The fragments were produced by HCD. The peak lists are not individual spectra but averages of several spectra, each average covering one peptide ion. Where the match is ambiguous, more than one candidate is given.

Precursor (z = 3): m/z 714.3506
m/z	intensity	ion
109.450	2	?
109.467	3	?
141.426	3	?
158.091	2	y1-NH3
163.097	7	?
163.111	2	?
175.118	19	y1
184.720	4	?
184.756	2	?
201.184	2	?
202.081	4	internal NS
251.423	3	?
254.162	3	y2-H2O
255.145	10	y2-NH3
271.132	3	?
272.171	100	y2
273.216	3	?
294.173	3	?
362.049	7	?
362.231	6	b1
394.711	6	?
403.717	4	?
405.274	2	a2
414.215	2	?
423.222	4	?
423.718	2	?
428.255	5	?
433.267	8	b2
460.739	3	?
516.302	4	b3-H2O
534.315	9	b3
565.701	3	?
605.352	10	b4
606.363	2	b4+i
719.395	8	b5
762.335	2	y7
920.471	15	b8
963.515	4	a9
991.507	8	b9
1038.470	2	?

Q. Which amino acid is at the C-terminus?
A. Arginine (R).

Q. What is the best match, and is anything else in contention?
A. (itraq8)-GATANSGGAISSTSSNSDPR
Confidence: 99%

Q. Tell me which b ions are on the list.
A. b1, b2, b3, b4, b5, b8 and b9.

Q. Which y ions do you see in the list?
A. y1, y2 and y7.